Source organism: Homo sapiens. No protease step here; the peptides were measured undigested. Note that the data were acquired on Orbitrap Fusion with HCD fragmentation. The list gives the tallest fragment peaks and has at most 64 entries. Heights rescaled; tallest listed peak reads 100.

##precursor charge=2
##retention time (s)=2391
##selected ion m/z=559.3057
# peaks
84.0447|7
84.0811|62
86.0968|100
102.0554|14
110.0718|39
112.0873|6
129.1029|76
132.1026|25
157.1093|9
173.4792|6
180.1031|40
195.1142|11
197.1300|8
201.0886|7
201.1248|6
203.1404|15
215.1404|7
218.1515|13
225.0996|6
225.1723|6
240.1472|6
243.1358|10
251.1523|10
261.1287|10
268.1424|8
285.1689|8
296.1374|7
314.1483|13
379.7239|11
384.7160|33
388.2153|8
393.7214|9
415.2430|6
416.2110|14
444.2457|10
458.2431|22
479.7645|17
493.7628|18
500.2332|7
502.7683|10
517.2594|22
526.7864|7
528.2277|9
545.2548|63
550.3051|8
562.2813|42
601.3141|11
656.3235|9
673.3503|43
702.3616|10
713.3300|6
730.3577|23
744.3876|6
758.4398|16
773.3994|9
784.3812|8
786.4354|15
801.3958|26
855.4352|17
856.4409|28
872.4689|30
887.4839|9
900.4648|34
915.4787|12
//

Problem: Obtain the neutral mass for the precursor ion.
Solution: The neutral mass is 1116.597 Da, from (m/z − 1.00728) × 2.

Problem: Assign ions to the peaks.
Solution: 132.1026: y1, 203.1404: y2, 285.1689: b2, 416.2110: b3, 545.2548: b4, 673.3503: b5, 786.4354: b6, 393.7214: b6^2+, 915.4787: b7, 458.2431: b7^2+, 493.7628: b8^2+, 268.1424: b2-NH3, 528.2277: b4-NH3, 656.3235: b5-NH3, 384.7160: b6-H2O^2+, 388.2153: a3, 517.2594: a4, 758.4398: a6, 887.4839: a7, 550.3051: precursor-H2O^2+, 84.0447: imm E-H2O, 84.0811: imm K-NH3, 86.0968: imm L/I, 102.0554: imm E, 112.0873: imm R-NH3

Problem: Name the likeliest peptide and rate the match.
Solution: RQMEKLEAL (very high)

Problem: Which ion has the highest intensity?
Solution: At m/z 86.0968: imm L/I, corresponding to the immonium ion of leucine or isoleucine.

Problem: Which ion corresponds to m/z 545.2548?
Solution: m/z 545.2548 = b4; the first 4 residues (RQME), charge 1+.